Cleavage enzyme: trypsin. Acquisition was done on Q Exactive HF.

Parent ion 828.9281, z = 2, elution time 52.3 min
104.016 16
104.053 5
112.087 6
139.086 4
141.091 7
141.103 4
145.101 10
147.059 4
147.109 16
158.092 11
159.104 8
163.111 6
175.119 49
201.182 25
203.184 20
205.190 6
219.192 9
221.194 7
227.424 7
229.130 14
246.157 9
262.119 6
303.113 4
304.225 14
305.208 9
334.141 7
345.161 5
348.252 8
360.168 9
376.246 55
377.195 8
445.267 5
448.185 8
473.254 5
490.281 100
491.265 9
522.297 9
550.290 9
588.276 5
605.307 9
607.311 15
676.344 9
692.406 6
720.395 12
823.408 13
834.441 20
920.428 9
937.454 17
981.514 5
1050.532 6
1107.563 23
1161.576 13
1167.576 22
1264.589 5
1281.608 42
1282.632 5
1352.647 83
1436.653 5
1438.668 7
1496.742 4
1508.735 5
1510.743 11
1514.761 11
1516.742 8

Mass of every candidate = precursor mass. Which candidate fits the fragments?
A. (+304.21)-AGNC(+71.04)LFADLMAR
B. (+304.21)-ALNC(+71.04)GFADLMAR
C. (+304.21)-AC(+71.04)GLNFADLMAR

C ((+304.21)-AC(+71.04)GLNFADLMAR). Matches (b and y ions) = 12 for A, 12 for B and 18 for C.

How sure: 0.90
Peak identities: 175.119: y1, 246.157: y2, 377.195: y3, 490.281: y4, 605.307: y5, 676.344: y6, 823.408: y7, 937.454: y8, 1050.532: y9, 1107.563: y10, 1281.608: y11, 376.246: b1, 550.290: b2, 607.311: b3, 720.395: b4, 834.441: b5, 981.514: b6, 1167.576: b8, 158.092: y1-NH3, 229.130: y2-NH3, 360.168: y3-NH3, 473.254: y4-NH3, 588.276: y5-NH3, 920.428: y8-NH3, 1264.589: y11-NH3, 348.252: a1, 522.297: a2, 692.406: a4, 262.119: internal-NF, 334.141: internal-FAD, 345.161: internal-C(+71.04)GL, 448.185: internal-NFAD, 104.053: imm M, 112.087: imm R-NH3